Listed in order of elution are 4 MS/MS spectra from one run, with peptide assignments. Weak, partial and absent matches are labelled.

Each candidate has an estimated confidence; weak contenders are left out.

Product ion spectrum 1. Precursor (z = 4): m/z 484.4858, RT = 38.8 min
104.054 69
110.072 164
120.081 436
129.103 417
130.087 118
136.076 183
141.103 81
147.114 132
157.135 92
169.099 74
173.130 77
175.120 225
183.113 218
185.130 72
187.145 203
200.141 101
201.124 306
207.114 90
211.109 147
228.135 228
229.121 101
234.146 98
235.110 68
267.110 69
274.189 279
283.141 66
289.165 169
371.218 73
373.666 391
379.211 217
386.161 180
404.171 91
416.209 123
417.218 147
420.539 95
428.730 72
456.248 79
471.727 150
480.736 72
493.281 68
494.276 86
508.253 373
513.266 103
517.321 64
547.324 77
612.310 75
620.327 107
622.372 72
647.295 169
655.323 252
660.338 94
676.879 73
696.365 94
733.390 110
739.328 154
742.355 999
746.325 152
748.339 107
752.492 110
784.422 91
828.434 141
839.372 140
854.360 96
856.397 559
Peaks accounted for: y1 = 175.120, y3 = 289.165, y6 = 647.295, y7 = 748.339, b2 = 267.110, b3 = 404.171, b6 = 746.325, b6++ = 373.666, b8++ = 480.736, b3-H2O = 386.161, b8-H2O++ = 471.727, internal LNDI = 456.248, imm(H) = 110.072, imm(F) = 120.081
Proposed sequence: HEHLNDITNLTNN(-17.03)FGGR [0.35] / HEHLNDITNLTN(-17.03)NFGGR [0.35]
The peaks do not settle the modification site.
Neutral mass: 1933.914 Da

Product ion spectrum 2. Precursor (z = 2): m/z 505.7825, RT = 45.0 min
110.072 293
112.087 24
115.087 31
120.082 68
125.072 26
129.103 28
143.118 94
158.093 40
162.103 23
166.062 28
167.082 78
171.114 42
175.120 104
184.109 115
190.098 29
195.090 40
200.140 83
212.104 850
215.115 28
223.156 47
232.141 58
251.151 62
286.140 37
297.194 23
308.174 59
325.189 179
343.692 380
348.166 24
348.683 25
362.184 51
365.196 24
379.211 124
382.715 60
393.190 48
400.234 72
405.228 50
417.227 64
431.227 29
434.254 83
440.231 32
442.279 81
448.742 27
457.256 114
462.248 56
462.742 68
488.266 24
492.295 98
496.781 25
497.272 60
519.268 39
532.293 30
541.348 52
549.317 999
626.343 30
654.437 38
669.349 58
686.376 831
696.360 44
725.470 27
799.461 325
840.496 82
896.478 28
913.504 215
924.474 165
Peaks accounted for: y1 = 175.120, y2 = 232.141, y3 = 379.211, y4 = 492.295, y5 = 549.317, y6 = 686.376, y6++ = 343.692, y7 = 799.461, y7++ = 400.234, y8 = 913.504, y8++ = 457.256, b2 = 212.104, b3 = 325.189, b4 = 462.248, b5 = 519.268, y1-NH3 = 158.093, y2-NH3 = 215.115, y3-NH3 = 362.184, y5-NH3 = 532.293, y6-NH3 = 669.349, y8-NH3 = 896.478, y8-NH3++ = 448.742, a2 = 184.109, a3 = 297.194, a4 = 434.254, prec-H2O++ = 496.781, prec-NH3++ = 497.272, internal GI-CO = 143.118, internal GI = 171.114, internal HG = 195.090, internal LH-CO = 223.156, internal LH = 251.151, internal LHG = 308.174, internal NLH = 365.196, imm(H) = 110.072, imm(R-NH3) = 112.087, imm(F) = 120.082
Proposed sequence: PNLHGIFGR [0.90] / PNLHGLFGR [0.10]
I/L variants: identical fragment masses.
Mods: none
Chemical formula: C46H71N15O11
Calculated monoisotopic mass: 1009.5457 Da
Neutral mass: 1009.550 Da
Residues whose order the peaks leave open: none

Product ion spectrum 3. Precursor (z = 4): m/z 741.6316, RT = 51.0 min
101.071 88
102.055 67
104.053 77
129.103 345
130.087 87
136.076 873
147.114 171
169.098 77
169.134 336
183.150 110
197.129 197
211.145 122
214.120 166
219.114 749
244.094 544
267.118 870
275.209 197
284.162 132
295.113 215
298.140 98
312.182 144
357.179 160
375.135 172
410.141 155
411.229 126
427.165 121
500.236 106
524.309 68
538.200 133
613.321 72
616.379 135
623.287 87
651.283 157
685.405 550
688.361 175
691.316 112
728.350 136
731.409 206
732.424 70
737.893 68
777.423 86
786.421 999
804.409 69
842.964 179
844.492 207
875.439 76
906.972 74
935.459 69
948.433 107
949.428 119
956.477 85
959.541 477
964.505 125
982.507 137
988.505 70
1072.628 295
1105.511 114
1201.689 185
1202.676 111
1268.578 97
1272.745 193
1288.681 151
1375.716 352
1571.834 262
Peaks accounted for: y2 = 312.182, y5 = 691.316, y6 = 804.409, y7 = 875.439, b9 = 982.507, b16++ = 906.972, b17++ = 988.505, b9-H2O = 964.505, a1 = 102.055, imm(Q) = 101.071, imm(M) = 104.053, imm(Y) = 136.076
Proposed sequence: ERPVTVN(+0.98)GQIVSRPMM(+15.99)YLALTYDHR [0.50] / ERPVTVN(+0.98)GQIVSRPM(+15.99)MYLALTYDHR [0.35]
The peaks do not settle the modification site.
Species: Saccharomyces cerevisiae
Neutral mass: 2962.497 Da

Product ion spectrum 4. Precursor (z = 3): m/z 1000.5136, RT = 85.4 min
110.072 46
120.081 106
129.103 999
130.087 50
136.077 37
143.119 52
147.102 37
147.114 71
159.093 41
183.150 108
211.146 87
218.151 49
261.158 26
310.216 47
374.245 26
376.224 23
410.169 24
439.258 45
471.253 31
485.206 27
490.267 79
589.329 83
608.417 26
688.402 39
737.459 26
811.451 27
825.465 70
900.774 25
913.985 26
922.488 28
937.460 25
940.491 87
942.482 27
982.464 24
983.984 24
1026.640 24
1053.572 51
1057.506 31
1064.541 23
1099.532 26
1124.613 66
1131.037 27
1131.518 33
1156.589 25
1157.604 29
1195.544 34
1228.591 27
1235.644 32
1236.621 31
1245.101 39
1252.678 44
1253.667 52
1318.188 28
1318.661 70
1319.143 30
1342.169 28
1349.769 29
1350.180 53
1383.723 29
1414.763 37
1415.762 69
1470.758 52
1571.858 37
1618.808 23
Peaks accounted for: y1 = 147.114, y2 = 218.151, y4 = 376.224, y5 = 490.267, y6 = 589.329, y7 = 688.402, y8 = 825.465, y9 = 940.491, y10 = 1053.572, y11 = 1124.613, y12 = 1252.678, y13 = 1383.723, y14 = 1470.758, y18++ = 983.984, y19++ = 1057.506, y20++ = 1131.037, y21++ = 1195.544, y22++ = 1245.101, y24++ = 1350.180, b6 = 608.417, b7 = 737.459, b16++ = 937.460, y1-H2O = 129.103, y1-NH3 = 130.087, y9-H2O = 922.488, y12-NH3 = 1235.644, a2 = 143.119, internal PIV = 310.216, internal PIVE = 439.258, imm(H) = 110.072, imm(F) = 120.081
Proposed sequence: GLKPIVEFM(+15.99)SFN(+0.98)FSMQAIDHVVNSAAK with an M+2 precursor [0.80]
Neutral mass: 2998.519 Da (M+2 peak)

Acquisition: Sample from Saccharomyces cerevisiae. Experimental condition: material: mitochondria; genotype: fmp40 deletion; method: Orbitrap Exploris 480, DDA positive mode. Digested with trypsin. Peptides were fragmented with HCD.